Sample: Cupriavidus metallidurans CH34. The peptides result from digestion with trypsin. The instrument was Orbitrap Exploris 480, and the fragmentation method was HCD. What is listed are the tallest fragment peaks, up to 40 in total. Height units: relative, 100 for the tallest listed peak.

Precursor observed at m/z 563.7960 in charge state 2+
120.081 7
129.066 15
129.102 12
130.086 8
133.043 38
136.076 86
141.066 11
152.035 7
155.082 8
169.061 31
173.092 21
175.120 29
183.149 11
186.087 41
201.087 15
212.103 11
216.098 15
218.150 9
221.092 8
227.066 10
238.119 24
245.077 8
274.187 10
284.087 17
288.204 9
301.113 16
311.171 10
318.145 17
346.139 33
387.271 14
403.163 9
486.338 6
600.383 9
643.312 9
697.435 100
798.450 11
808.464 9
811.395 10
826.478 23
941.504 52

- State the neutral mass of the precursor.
  Subtract 1.00728 from the m/z and multiply the result by 2: 1125.577 Da.

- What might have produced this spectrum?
  GQDEPNVIVR, probability 0.99

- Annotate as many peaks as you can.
  169.061 = b2-NH3, 175.120 = y1, 186.087 = b2, 212.103 = PN internal, 227.066 = DE-H2O internal, 245.077 = DE internal, 274.187 = y2, 284.087 = b3-NH3, 301.113 = b3, 311.171 = PNV internal, 387.271 = y3, 486.338 = y4, 600.383 = y5, 697.435 = y6, 808.464 = y7-H2O, 826.478 = y7, 941.504 = y8

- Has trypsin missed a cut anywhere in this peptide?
  No missed cleavages.

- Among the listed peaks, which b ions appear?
  b2 and b3.

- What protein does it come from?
  Guanylate kinase (gmk, Q1LQ34), residues 148 to 157.